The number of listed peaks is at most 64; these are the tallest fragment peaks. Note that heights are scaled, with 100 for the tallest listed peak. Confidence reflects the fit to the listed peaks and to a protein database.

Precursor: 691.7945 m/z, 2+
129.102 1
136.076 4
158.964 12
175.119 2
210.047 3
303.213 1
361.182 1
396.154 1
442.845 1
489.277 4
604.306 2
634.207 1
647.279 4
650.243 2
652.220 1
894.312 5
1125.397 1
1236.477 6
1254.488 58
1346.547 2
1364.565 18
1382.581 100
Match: YSYVDEDGERK, carrying a sodium ion in place of a proton (+21.982 Da) at an undetermined site (confidence 0.40)
Fragment assignments:
1382.581 → p
1236.477 → b10
894.312 → b7
489.277 → y4
136.076 → Imm-Y
650.243 → b5
604.306 → y5
129.102 → y1-H2O
303.213 → y2
396.154 → b3-H2O

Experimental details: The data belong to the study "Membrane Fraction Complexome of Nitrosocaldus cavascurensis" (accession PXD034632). Sample origin: Candidatus Nitrosocaldus cavascurensis. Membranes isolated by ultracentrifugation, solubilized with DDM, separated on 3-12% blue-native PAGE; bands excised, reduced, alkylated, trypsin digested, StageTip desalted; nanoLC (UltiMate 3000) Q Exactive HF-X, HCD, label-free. Enzyme used for proteolysis: trypsin. Processing: isotope clusters collapsed and converted to charge 1; other peaks left as measured.